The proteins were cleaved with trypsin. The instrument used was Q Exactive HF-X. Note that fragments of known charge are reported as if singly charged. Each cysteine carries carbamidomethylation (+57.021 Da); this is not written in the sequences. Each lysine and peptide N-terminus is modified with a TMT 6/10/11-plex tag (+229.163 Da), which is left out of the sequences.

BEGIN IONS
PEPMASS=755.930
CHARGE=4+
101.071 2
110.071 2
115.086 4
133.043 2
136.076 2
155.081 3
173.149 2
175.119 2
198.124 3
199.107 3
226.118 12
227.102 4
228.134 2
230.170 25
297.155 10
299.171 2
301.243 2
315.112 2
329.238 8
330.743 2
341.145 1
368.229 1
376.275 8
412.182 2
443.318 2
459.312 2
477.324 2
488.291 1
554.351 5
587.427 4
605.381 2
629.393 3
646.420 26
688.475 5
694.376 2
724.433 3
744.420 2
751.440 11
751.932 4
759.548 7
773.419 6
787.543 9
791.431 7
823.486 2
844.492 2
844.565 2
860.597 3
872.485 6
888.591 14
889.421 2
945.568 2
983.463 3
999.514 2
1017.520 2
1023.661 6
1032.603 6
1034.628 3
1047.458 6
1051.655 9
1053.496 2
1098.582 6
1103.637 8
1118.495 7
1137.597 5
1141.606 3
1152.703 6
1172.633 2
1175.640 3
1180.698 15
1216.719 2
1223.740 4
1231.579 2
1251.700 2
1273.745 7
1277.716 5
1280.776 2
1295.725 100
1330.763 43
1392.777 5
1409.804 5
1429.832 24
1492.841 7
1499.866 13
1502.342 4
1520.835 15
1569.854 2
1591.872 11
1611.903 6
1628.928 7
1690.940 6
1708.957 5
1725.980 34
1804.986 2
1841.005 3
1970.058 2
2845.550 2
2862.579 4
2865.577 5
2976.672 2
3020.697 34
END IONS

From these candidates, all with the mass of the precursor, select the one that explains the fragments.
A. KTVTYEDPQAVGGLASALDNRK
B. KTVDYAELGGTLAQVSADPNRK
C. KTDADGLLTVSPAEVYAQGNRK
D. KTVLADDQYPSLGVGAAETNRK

A, namely KTVTYEDPQAVGGLASALDNRK. The counts of b and y ions that match are 25 for A, 6 for B, 4 for C and 6 for D.

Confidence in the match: 99%
Peak labels: 101.071: Imm-Q | 136.076: Imm-Y | 198.124: internal PQ-CO | 226.118: internal PQ | 228.134: internal AVG | 230.170: tag ion | 297.155: internal PQA | 299.171: internal QAV | 341.145: internal DPQ | 376.275: y1 | 412.182: internal DPQA | 587.427: b1 | 629.393: y3-NH3 | 646.420: y3 | 688.475: b2 | 744.420: y4-NH3 | 759.548: a3 | 787.543: b3 | 860.597: a4 | 888.591: b4 | 945.568: y6 | 1023.661: a5 | 1032.603: y7 | 1034.628: b5-NH3 | 1051.655: b5 | 1103.637: y8 | 1152.703: a6 | 1180.698: b6 | 1216.719: y9 | 1273.745: y10 | 1277.716: b7-H2O | 1295.725: b7 | 1330.763: y11 | 1392.777: b8 | 1429.832: y12 | 1492.841: a9 | 1520.835: b9 | 1591.872: b10 | 1611.903: y14-NH3 | 1628.928: y14 | 1690.940: b11 | 1708.957: y15-NH3 | 1725.980: y15 | 1804.986: b13 | 1841.005: y16 | 1970.058: y17 | 3020.697: precursor